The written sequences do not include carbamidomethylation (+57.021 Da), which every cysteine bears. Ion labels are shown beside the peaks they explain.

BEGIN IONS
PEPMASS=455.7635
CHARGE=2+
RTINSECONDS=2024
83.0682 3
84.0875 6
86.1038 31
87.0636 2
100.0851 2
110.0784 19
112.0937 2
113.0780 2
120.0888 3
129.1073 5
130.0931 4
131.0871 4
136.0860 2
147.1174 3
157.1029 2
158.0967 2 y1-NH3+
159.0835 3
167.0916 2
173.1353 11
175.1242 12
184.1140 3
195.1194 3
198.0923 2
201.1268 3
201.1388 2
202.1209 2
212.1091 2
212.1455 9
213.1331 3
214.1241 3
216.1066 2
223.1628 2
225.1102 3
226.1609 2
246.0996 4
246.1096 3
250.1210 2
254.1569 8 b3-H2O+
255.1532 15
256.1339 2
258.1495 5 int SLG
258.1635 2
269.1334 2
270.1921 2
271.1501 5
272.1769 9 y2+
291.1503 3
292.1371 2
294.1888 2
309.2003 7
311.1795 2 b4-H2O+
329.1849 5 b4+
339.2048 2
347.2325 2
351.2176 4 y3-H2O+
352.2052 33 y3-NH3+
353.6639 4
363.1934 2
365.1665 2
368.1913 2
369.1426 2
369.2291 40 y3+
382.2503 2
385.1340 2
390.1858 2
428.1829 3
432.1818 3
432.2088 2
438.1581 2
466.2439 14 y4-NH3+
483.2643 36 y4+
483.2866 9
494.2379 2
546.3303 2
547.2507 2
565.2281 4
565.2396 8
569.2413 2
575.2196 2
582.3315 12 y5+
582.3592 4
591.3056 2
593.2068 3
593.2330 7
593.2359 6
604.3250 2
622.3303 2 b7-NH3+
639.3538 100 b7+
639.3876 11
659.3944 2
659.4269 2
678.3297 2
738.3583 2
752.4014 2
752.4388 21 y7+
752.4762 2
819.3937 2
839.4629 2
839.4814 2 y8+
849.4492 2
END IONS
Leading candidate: ASLGVNPPR (0.99)
Formula: C39H67N13O12
Monoisotopic mass: 909.5032 Da
Precursor error: +10.1 ppm
Bonds covered: 6 of 8
Protein match: Probable cytosol aminopeptidase (pepA, A0ABD7CCP6)
Measured neutral mass: 909.512 Da
Order taken from the database: L3-G4, P8-R9

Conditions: Sample conditions: organism: Helicobacter pylori. The proteins had been digested by trypsin.